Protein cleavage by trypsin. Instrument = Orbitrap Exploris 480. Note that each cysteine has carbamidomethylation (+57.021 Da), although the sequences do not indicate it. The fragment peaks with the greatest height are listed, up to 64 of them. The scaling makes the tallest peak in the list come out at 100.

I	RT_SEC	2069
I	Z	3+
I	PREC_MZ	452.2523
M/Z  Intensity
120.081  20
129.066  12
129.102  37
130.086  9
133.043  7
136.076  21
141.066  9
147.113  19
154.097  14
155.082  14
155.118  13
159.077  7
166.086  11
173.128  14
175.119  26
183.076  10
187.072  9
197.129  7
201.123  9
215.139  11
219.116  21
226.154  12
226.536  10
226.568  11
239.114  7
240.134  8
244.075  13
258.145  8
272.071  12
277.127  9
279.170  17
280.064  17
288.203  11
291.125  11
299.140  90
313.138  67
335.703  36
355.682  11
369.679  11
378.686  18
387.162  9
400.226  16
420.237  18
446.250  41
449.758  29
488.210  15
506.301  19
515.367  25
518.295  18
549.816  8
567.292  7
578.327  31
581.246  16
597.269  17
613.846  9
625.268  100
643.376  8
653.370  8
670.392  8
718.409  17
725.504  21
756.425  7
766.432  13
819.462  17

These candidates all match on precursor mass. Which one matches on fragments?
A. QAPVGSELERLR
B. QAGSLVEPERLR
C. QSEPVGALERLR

(B)

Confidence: very strong
Explained peaks: 175.119 [y1], 288.203 [y2], 670.392 [y5], 335.703 [y5²⁺], 400.226 [y6²⁺], 449.758 [y7²⁺], 506.301 [y8²⁺], 549.816 [y9²⁺], 578.327 [y10²⁺], 613.846 [y11²⁺], 653.370 [y5-NH3], 183.076 [b2-NH3], 239.114 [b3-H2O], 446.250 [precursor-H2O³⁺], 240.134 [GSL-H2O internal], 258.145 [GSL internal]